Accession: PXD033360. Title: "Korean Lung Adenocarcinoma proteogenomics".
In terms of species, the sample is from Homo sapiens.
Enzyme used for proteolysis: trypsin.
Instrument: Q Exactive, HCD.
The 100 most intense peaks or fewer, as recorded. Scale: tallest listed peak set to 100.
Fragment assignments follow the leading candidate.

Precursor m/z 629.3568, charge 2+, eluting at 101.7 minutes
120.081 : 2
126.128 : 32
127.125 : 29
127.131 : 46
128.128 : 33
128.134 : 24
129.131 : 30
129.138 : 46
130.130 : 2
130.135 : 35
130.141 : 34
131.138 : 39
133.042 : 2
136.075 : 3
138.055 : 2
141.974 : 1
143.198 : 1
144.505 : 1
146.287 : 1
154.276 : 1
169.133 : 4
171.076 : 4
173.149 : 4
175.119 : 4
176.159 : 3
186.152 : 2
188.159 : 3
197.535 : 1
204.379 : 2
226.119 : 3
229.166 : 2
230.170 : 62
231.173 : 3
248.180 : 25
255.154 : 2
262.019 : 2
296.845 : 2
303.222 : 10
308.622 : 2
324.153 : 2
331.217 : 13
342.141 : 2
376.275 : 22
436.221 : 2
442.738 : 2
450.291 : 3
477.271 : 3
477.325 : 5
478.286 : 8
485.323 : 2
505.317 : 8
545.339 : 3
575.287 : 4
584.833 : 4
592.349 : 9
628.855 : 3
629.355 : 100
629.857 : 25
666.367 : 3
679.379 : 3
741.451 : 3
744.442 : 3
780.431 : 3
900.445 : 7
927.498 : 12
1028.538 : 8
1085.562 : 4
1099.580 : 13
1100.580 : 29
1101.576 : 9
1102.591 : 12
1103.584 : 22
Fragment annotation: 120.081: immonium F, 126.128: reporter ion, 127.125: reporter ion, 127.131: reporter ion, 128.128: reporter ion, 128.134: reporter ion, 129.131: reporter ion, 129.138: reporter ion, 130.130: reporter ion, 130.135: reporter ion, 130.141: reporter ion, 131.138: reporter ion, 230.170: cleaved tag, 231.173: cleaved tag M+1, 303.222: a1, 331.217: b1, 376.275: y1, 450.291: a2, 478.286: b2, 505.317: y2, 592.349: y3, 629.355: prec(2+), 629.857: prec(2+) M+1, 666.367: b4, 679.379: y4, 780.431: y5, 927.498: y6
Putative IDs:
1. [+229.1629]-TFTSSEK[+229.1629] (confidence 99%)
Modified residues: a TMT 6/10/11-plex tag on the N-terminus and a TMT 6/10/11-plex tag on K7
Elemental formula: C50[13C]8H94N10[15N]2O18
Calculated mass: 1256.7018 Da
Matched intensity: 74%
Bond coverage: 6 of 6
Source protein: SLAIN motif-containing protein 1 (SLAIN1, Q8ND83)
Location: 195-201
Observed mass: 1256.699 Da